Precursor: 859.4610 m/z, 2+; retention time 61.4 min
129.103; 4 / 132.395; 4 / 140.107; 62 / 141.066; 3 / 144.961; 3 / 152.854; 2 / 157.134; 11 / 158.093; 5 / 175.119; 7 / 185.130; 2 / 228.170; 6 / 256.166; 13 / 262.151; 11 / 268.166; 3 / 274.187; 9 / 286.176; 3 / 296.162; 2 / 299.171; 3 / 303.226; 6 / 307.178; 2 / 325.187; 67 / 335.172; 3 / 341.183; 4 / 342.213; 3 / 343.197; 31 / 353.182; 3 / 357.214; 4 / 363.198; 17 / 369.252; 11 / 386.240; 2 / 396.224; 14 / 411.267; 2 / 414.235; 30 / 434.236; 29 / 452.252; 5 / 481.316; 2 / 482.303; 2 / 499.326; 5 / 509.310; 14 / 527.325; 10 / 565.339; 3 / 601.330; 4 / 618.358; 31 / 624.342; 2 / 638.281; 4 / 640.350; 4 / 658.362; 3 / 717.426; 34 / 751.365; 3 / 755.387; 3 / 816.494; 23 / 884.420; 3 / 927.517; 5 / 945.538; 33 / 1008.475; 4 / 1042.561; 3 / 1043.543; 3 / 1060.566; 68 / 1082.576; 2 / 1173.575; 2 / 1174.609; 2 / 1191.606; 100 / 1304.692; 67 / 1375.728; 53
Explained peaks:
175.119 y1 +R
262.151 y2 +S
363.198 y3 +T
434.236 y4 +A
618.358 y5 +K(+56.03)
717.426 y6 +V
816.494 y7 +V
945.538 y8 +E
1060.566 y9 +D
1191.606 y10 +M
1304.692 y11 +L
1375.728 y12 +A
343.197 b3 +GTK(+56.03)
414.235 b4 +A
527.325 b5 +L
658.362 b6 +M
158.093 y1-NH3
601.330 y5-NH3
1042.561 y9-H2O
1043.543 y9-NH3
141.066 b2-H2O
325.187 b3-H2O
396.224 b4-H2O
509.310 b5-H2O
640.350 b6-H2O
884.420 b8-H2O
386.240 a4
499.326 a5
157.134 int AL-CO
185.130 int AL
228.170 int K(+56.03)A-CO
256.166 int K(+56.03)A
268.166 int TK(+56.03)-H2O
286.176 int TK(+56.03)
357.214 int TK(+56.03)A
369.252 int K(+56.03)AL
Leading candidate: GTK(+56.03)ALMDEVVK(+56.03)ATSR, probable, 90%
Modified residues: propionylation on K3 and propionylation on K11
Elemental formula: C73H128N20O25S
From protein: Phosphoglycerate kinase 1 (PGK1, P00558)
Taxon: Homo sapiens
Residues the ladder does not order: G1-K3

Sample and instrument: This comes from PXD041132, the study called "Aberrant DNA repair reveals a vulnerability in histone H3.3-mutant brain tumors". The sample is from Homo sapiens. Sample conditions: strain: U2OS; material: cells (histone gel bands from total extract). Digestion was done with trypsin. Instrument: Q Exactive HF (fragmentation by HCD).